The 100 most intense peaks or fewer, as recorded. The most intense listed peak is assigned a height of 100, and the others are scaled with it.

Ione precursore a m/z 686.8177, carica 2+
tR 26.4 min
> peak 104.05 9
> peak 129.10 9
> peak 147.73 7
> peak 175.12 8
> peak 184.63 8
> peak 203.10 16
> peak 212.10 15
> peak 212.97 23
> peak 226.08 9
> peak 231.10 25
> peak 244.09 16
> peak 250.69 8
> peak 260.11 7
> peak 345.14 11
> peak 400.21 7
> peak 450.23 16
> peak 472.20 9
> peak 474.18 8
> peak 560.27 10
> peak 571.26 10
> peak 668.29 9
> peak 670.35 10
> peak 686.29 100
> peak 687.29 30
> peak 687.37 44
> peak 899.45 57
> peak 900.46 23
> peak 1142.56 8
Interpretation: SE[Methyl]NEPIENEAAR (confidence 40%)
Observed mass: 1371.621 Da
Fragment assignments:
ion	m/z
y1	175.12
y5	560.27
y8	899.45
y8(2+)	450.23
y10	1142.56
b2	231.10
b3	345.14
b4	474.18
a2	203.10
internal NE-H2O	226.08
internal NE	244.09
y8 isotope	900.46

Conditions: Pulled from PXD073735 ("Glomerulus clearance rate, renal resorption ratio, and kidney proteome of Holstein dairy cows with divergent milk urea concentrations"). The sample material stems from Bos taurus. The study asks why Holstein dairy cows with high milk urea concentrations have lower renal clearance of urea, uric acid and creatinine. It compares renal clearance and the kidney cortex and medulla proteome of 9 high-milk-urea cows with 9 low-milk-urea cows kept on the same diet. Conditions of this sample: strain: German Holstein; material: kidney cortex and medulla; medium: total mixed ration, 15% crude protein. Protein cleavage by trypsin. Measurements were performed with Q Exactive HF as the instrument.